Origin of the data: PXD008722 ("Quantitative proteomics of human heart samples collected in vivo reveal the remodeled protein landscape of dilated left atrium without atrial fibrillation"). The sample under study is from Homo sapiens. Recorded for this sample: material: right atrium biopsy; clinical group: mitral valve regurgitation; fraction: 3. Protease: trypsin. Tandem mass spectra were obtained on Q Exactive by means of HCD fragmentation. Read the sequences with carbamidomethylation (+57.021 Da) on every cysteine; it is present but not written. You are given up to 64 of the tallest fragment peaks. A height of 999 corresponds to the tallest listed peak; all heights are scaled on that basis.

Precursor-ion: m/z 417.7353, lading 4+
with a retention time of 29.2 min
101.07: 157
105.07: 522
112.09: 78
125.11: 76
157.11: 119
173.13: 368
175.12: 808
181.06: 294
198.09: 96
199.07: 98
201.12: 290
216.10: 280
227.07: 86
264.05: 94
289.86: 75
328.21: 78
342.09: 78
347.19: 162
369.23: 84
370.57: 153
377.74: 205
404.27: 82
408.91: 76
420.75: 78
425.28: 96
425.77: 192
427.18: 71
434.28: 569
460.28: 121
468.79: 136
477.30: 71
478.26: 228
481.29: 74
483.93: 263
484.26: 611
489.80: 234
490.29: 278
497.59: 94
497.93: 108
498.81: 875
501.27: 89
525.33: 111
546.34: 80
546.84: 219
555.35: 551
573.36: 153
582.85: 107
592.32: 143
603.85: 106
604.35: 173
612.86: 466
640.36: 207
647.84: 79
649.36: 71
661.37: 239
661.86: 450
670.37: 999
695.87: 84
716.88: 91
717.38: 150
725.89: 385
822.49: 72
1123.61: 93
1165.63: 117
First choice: LSQDDLEIVRPARR
Est. probability: 99%
Neutral mass: 1666.912 Da; Order taken from the database: L1-S2, R10-R13
Peaks accounted for:
101.07: 157 "immonium Q"
105.07: 522 "unassigned"
112.09: 78 "immonium R-NH3"
125.11: 76 "unassigned"
157.11: 119 "y1-H2O"
173.13: 368 "a2"
175.12: 808 "y1"
181.06: 294 "unassigned"
198.09: 96 "internal SQ-H2O"
199.07: 98 "unassigned"
201.12: 290 "b2"
216.10: 280 "internal SQ"
227.07: 86 "unassigned"
264.05: 94 "unassigned"
289.86: 75 "y7+++"
328.21: 78 "y5++"
342.09: 78 "unassigned"
347.19: 162 "unassigned"
369.23: 84 "y6-NH3++"
370.57: 153 "y9+++"
377.74: 205 "y6++"
404.27: 82 "unassigned"
408.91: 76 "y10+++"
420.75: 78 "unassigned"
425.28: 96 "unassigned"
425.77: 192 "y7-NH3++"
427.18: 71 "b4-NH3"
434.28: 569 "y7++"
460.28: 121 "unassigned"
468.79: 136 "unassigned"
477.30: 71 "unassigned"
478.26: 228 "unassigned"
481.29: 74 "unassigned"
483.93: 263 "unassigned"
484.26: 611 "unassigned"
489.80: 234 "y8-H2O++"
490.29: 278 "y8-NH3++"
497.59: 94 "unassigned"
497.93: 108 "unassigned"
498.81: 875 "y8++"
501.27: 89 "unassigned"
525.33: 111 "unassigned"
546.34: 80 "y9-H2O++"
546.84: 219 "y9-NH3++"
555.35: 551 "y9++"
573.36: 153 "unassigned"
582.85: 107 "unassigned"
592.32: 143 "unassigned"
603.85: 106 "y10-H2O++"
604.35: 173 "y10-NH3++"
612.86: 466 "y10++"
640.36: 207 "unassigned"
647.84: 79 "unassigned"
649.36: 71 "unassigned"
661.37: 239 "y11-H2O++"
661.86: 450 "y11-NH3++"
670.37: 999 "y11++"
695.87: 84 "unassigned"
716.88: 91 "unassigned"
717.38: 150 "unassigned"
725.89: 385 "y12-NH3++"
822.49: 72 "unassigned"
1123.61: 93 "unassigned"
1165.63: 117 "unassigned"